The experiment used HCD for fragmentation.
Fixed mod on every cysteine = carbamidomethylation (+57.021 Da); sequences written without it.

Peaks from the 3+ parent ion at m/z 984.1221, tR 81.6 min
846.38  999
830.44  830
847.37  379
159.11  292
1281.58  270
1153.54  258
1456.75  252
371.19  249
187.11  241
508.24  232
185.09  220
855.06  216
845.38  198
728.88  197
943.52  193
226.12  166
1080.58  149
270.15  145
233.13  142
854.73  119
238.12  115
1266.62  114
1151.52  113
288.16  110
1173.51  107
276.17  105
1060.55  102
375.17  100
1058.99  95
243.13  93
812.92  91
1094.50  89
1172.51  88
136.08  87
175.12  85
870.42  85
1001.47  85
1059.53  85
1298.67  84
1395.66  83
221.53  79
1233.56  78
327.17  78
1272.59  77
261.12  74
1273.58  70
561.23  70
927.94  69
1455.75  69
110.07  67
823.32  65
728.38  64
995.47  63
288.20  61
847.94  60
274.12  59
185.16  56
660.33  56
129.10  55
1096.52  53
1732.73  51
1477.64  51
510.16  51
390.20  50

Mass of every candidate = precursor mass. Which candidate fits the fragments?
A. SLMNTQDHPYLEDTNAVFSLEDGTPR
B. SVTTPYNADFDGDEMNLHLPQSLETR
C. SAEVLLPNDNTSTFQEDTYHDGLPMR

It's B: SVTTPYNADFDGDEMNLHLPQSLETR. How many b and y ions does each candidate match? 1 for A, 15 for B and 1 for C.

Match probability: 0.99
Peak assignments: imm H = 110.07, imm Y = 136.08, a2 = 159.11, y1 = 175.12, b2 = 187.11, b3-18 = 270.15, y2 = 276.17, b3 = 288.16, b4-18 = 371.19, int PYN = 375.17, int PYNAD = 561.23, y7 = 830.44, y15^2+ = 870.42, y16^2+ = 927.94, y8 = 943.52, y17^2+ = 1001.47, y18^2+ = 1058.99, y9 = 1080.58, y19^2+ = 1094.50, y20^2+ = 1151.52, y22-18^2+ = 1272.59, b23^2+ = 1273.58, y22^2+ = 1281.58